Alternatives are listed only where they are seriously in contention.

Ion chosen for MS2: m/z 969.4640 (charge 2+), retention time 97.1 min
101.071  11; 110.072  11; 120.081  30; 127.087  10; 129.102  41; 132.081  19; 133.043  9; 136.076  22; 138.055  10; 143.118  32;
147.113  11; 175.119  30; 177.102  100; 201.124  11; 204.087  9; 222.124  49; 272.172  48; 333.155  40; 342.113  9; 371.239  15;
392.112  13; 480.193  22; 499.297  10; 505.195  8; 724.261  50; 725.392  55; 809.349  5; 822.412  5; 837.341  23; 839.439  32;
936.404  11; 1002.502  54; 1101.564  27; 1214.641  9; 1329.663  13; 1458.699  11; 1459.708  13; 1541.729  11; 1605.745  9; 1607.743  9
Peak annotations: 101.071 = immonium Q, 120.081 = immonium F, 136.076 = immonium Y, 175.119 = y(1), 177.102 = a(1), 272.172 = y(2), 333.155 = b(2), 371.239 = y(3), 392.112 = internal-M(+15.99)ED, 480.193 = b(3), 499.297 = y(4), 505.195 = internal-M(+15.99)EDL, 724.261 = b(5), 725.392 = y(6), 809.349 = a(6), 822.412 = y(7)-NH3, 837.341 = b(6), 839.439 = y(7), 936.404 = b(7), 1002.502 = y(8), 1101.564 = y(9), 1214.641 = y(10), 1329.663 = y(11), 1458.699 = y(12), 1459.708 = y(12) iso1, 1605.745 = y(13)
Interpretation: (+57.02)-FQM(+15.99)EDLVYNPEQVPR
Probability correct: 40%
Measured neutral mass: 1936.913 Da

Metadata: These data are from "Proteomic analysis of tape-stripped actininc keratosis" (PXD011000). The biological source of the sample is Homo sapiens. Proteolysis: trypsin. Acquisition details: instrument Q Exactive, fragmentation HCD.